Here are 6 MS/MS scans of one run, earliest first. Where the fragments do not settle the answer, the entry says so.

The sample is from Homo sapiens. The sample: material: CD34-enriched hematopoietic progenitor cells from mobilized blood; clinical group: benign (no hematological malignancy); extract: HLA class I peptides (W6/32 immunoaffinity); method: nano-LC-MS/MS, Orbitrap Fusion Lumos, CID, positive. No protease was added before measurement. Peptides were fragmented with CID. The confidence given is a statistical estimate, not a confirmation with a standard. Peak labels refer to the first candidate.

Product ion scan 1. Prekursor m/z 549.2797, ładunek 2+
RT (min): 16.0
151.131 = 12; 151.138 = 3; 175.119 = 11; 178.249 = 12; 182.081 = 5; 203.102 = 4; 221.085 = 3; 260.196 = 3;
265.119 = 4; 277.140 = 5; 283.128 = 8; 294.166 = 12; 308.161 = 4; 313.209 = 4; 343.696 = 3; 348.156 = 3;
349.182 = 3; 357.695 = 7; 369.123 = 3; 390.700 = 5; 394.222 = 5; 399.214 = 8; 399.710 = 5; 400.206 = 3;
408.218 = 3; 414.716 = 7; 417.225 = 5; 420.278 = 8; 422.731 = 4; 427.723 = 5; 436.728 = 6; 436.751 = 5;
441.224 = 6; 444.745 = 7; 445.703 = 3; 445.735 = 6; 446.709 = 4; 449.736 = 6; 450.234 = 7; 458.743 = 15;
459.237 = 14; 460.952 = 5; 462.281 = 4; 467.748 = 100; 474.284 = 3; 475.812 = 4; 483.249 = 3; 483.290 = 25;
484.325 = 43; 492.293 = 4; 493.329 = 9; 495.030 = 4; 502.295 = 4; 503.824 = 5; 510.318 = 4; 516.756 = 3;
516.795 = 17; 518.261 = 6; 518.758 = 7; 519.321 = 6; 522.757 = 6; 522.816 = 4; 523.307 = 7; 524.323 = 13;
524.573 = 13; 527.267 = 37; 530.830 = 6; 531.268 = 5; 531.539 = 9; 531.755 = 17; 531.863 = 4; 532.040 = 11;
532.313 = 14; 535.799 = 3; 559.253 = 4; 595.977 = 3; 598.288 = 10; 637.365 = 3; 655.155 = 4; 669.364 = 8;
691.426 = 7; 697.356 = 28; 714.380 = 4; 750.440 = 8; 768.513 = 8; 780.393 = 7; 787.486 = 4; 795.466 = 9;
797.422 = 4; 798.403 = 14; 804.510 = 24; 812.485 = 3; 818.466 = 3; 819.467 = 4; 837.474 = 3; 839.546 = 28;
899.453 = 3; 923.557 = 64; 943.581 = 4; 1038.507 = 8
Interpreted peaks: y1 (182.081), y2 (283.128), y4 (483.249), b2 (313.209), b5²⁺ (308.161), b6 (714.380), b6²⁺ (357.695), b7²⁺ (408.218), b8²⁺ (458.743), y2-H2O (265.119), b5-NH3 (598.288), b6-NH3 (697.356), b6-NH3²⁺ (349.182), b7-H2O (797.422), b7-NH3 (798.403), b7-H2O²⁺ (399.214), b8-NH3 (899.453), b8-H2O²⁺ (449.736), b8-H2O²⁺ isotope (450.234)
Putative peptide: RRGNMVTTY
P(correct): 0.99
Close rivals: nothing close
Chemical formula: C45H76N16O14S
Matched intensity: 15%
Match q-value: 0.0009
Measured neutral mass: 1096.545 Da

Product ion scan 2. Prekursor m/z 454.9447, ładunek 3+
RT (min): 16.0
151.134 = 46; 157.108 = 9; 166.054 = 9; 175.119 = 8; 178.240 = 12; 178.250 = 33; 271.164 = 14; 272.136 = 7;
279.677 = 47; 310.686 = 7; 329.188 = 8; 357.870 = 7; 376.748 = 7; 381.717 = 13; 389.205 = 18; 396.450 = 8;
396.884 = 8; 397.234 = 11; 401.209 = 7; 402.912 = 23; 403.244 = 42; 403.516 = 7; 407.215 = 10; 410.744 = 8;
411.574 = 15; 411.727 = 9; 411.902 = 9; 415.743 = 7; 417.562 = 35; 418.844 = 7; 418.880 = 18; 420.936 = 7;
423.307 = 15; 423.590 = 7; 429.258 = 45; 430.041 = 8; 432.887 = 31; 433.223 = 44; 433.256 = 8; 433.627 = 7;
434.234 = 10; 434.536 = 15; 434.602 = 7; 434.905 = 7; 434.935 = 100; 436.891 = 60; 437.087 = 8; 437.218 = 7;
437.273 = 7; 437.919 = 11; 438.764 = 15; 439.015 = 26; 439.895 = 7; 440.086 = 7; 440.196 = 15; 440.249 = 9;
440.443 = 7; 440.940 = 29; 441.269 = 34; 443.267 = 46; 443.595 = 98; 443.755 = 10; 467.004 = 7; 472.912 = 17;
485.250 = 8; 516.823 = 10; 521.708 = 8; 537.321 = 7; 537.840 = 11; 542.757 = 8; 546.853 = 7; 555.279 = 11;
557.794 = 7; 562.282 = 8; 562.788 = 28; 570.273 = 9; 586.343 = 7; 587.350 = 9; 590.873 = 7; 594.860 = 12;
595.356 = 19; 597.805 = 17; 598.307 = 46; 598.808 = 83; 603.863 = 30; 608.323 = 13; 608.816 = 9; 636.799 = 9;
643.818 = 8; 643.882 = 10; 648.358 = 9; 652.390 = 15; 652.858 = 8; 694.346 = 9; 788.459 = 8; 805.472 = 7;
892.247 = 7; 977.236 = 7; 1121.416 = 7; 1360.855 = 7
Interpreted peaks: y1 (175.119), y4²⁺ (279.677), y9²⁺ (603.863), y9³⁺ (402.912), b2²⁺ (157.108), b6 (805.472), b6²⁺ (403.244), b8²⁺ (537.840), b9²⁺ (594.860), y2-NH3 (272.136), y4-NH3²⁺ (271.164), y9-NH3²⁺ (595.356), b6-NH3 (788.459), b9-NH3²⁺ (586.343)
Putative peptide: RRIHLELRNR
P(correct): 0.90
Close rivals: nothing close
Chemical formula: C57H103N25O14
Matched intensity: 15%
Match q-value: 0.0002
Measured neutral mass: 1361.812 Da

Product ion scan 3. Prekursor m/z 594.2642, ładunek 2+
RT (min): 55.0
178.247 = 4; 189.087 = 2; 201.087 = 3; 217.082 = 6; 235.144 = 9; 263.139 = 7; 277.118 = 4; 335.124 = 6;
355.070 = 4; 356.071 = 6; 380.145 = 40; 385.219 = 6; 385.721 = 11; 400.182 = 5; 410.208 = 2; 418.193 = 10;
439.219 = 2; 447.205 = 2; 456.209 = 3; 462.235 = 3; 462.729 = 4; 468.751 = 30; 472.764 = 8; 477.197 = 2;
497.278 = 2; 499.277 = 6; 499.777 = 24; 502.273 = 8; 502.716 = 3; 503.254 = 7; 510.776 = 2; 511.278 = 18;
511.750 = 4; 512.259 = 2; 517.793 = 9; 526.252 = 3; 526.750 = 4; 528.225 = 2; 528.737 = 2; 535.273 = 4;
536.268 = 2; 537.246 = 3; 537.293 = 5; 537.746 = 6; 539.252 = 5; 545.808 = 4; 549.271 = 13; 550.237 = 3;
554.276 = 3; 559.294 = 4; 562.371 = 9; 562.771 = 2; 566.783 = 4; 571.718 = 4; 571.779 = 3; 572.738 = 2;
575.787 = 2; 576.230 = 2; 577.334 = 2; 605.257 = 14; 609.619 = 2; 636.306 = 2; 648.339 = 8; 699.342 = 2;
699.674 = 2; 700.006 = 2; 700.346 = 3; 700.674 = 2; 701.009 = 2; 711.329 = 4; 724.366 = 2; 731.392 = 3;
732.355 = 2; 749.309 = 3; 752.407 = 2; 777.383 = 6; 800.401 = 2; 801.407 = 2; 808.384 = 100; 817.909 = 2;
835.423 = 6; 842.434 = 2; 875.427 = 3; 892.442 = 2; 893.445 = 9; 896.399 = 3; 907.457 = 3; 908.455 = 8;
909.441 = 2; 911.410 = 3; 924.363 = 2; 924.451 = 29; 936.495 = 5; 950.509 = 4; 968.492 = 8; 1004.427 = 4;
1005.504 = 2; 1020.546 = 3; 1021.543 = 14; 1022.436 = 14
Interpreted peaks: y4 (439.219), y5 (526.252), y8 (711.329), y9 (808.384), b2 (217.082), b3 (380.145), b4 (477.197), b6 (605.257), b8 (749.309), b11 (1022.436), b11-H2O (1004.427), a2 (189.087)
Putative peptide: SEYPGAGSSSVF
P(correct): 0.99
Close rivals: nothing close
Chemical formula: C52H74N12O20
Matched intensity: 30%
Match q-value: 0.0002
Measured neutral mass: 1186.514 Da

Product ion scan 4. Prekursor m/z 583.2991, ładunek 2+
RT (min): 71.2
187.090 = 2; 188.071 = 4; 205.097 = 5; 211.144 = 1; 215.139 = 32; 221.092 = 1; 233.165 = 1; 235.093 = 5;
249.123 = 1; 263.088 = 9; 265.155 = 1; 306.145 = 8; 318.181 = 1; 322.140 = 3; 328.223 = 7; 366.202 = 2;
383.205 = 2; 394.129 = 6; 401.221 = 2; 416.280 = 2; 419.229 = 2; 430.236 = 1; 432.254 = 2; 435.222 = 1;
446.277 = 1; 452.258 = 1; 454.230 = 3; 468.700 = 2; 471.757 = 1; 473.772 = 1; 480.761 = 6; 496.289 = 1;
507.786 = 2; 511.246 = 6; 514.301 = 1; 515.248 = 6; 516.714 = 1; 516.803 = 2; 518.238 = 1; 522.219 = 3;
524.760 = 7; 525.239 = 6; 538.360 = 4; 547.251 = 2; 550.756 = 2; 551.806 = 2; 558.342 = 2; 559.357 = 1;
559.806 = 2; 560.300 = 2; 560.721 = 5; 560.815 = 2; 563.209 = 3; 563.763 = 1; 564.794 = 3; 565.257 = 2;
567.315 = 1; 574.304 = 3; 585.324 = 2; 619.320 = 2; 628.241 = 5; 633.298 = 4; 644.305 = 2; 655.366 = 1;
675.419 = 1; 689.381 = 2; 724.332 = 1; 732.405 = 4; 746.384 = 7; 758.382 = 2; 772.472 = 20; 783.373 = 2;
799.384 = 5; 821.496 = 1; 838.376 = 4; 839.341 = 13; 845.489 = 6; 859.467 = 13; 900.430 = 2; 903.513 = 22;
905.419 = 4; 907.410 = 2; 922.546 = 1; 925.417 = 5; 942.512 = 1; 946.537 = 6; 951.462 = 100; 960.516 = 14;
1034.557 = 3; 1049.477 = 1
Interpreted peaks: y2 (215.139), y3 (328.223), y5 (538.360), y6 (675.419), y7 (772.472), y8 (903.513), y8²⁺ (452.258), y9 (1034.557), b2 (263.088), b3 (394.129), b5 (628.241), b7 (838.376), b8 (951.462), b9²⁺ (524.760), a2 (235.093), internal-PL (211.144), internal-PHPLI (558.342)
Putative peptide: MMMPHPLIPV
P(correct): 0.80
Close rivals: MMMPHPLLPV 0.20
Leucine and isoleucine cannot be told apart here.
Measured neutral mass: 1164.584 Da

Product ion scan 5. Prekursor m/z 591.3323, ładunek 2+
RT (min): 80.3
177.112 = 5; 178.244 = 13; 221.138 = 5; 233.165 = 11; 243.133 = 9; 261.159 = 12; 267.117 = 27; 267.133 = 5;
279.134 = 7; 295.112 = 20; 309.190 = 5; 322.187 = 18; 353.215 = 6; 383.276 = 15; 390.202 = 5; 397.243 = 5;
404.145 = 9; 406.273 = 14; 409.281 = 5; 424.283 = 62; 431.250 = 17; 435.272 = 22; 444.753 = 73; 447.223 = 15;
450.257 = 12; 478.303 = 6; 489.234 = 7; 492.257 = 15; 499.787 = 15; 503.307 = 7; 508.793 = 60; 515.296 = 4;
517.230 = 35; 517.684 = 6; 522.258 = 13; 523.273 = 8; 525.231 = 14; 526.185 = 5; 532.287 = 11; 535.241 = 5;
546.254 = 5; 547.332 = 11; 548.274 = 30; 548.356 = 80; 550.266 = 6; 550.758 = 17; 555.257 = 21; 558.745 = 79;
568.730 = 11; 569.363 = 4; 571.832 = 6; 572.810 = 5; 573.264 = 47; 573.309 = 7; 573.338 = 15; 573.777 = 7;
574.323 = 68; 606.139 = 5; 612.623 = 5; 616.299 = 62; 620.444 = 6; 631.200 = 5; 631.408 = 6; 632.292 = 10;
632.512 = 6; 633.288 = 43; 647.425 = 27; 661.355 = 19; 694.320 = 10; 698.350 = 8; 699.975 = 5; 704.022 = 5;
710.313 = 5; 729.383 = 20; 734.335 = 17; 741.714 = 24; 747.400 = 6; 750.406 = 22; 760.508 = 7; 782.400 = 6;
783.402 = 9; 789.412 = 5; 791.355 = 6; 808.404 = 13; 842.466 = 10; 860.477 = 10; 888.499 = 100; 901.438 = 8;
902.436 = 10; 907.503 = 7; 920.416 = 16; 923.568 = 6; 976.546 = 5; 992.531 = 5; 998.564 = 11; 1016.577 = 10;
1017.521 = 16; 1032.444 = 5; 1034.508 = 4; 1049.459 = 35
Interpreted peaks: y2 (322.187), y3 (435.272), y4 (548.356), y5 (647.425), y6 (760.508), y7 (923.568), b4 (535.241), b6 (747.400), b7 (860.477), b8 (1016.577), b8²⁺ (508.793), b3-H2O (404.145), b4-H2O (517.230), b5-H2O (616.299), b6-H2O (729.383), b7-H2O (842.466), b8-H2O (998.564), b8-H2O²⁺ (499.787), internal-IIR (383.276)
Putative peptide: EEYLVIIRF
P(correct): 0.99
Close rivals: nothing close
Chemical formula: C57H88N12O15
Matched intensity: 26%
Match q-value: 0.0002
Measured neutral mass: 1180.650 Da

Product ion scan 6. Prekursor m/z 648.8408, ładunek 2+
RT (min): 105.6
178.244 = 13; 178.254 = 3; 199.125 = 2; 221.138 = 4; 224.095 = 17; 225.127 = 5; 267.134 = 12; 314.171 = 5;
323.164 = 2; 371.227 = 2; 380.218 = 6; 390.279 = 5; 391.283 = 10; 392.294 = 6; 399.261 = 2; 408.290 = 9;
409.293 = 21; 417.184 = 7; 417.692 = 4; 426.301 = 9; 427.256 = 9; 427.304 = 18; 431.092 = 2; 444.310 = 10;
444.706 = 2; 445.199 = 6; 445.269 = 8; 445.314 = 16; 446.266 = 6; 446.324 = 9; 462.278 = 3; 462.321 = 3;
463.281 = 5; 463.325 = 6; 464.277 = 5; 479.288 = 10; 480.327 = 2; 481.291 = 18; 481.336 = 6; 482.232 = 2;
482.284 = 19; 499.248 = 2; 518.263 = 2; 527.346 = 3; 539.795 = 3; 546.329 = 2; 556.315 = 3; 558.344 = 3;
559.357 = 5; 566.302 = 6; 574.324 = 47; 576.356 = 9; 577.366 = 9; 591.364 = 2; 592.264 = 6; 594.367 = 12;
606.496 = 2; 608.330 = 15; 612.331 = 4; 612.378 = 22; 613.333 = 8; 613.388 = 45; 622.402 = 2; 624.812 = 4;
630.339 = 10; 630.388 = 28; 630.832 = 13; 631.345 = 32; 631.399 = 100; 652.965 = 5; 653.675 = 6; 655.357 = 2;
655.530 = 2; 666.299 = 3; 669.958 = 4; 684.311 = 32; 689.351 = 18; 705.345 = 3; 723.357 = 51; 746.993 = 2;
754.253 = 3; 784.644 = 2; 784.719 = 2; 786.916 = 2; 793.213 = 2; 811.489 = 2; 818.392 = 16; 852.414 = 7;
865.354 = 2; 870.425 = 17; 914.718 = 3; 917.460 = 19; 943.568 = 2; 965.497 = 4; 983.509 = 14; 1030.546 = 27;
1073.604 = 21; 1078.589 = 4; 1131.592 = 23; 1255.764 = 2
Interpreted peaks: y2 (267.134), y3 (380.218), y4 (479.288), y5 (608.330), y6 (723.357), y7 (870.425), y8 (983.509), b3 (314.171), b4 (427.256), b5 (574.324), b6 (689.351), b7 (818.392), b8 (917.460), b9 (1030.546), b10 (1131.592), y6-H2O (705.345), y7-H2O (852.414), y8-H2O (965.497), y9-H2O (1078.589), b5-H2O (556.315), a4 (399.261), a5 (546.329)
Putative peptide: AEILFDEVLTF
P(correct): 0.99
Close rivals: nothing close
Chemical formula: C62H93N11O19
Matched intensity: 31%
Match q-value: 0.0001
Measured neutral mass: 1295.667 Da